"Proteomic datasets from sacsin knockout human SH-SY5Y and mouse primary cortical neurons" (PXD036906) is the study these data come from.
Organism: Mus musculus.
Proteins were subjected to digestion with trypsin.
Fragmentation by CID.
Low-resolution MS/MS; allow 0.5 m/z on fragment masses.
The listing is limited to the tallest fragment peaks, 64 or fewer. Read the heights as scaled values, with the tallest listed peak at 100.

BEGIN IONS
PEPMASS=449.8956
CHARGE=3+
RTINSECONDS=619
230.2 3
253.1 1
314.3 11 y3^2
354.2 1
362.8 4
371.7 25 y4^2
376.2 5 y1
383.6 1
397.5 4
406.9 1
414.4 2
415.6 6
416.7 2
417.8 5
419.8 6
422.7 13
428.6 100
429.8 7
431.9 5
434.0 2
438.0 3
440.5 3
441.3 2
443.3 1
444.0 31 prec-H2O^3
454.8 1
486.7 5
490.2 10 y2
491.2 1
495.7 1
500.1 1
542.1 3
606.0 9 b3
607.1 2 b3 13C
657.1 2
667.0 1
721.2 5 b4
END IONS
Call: [TMT6plex]-M[Oxidation]NDDHNK[TMT6plex] - 0.99
Formula: C49[13C]8H92N14[15N]2O19S | Calculated mass: 1346.6654 Da | Error: -0.4 ppm | Matched intensity: 34% | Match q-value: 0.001 | Protein's organism: Mus musculus